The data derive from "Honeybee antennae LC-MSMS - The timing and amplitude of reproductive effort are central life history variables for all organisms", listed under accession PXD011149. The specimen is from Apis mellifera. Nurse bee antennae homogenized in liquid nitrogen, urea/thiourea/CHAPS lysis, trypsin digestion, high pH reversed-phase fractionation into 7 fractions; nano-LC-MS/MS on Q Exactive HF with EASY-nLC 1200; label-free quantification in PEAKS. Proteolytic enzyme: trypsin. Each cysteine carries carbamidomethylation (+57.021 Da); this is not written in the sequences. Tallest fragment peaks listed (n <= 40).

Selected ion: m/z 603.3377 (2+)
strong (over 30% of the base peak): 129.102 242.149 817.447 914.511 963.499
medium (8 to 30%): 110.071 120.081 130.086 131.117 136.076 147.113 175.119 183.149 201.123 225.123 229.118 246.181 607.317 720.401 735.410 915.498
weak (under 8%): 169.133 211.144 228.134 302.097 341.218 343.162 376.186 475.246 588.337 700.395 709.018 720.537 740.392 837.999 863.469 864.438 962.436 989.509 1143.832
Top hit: KYPPLGFLDR [0.98]
Chemical formula: C58H88N14O14
Calculated monoisotopic mass: 1204.6604 Da
Precursor mass error: +0.3 ppm
Share of listed intensity explained: 51%
Cleavages seen: 5 of 9
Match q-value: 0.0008
Observed mass: 1204.661 Da
Order taken from the database: K1-Y2, G6-D9
Explained peaks:
175.119: y1
607.317: y5
720.401: y6
817.447: y7
914.511: y8
183.149: internal-PL-CO
201.123: internal-LD-CO
211.144: internal-PL
229.118: internal-LD
376.186: internal-FLD
120.081: imm F
136.076: imm Y
Probably co-isolated: IQVEFLNDVK (2+, m/z 602.83): y1 147.113, b2 242.149, y2 246.181, b3 341.218, y4 475.246, y5 588.337, y7 864.438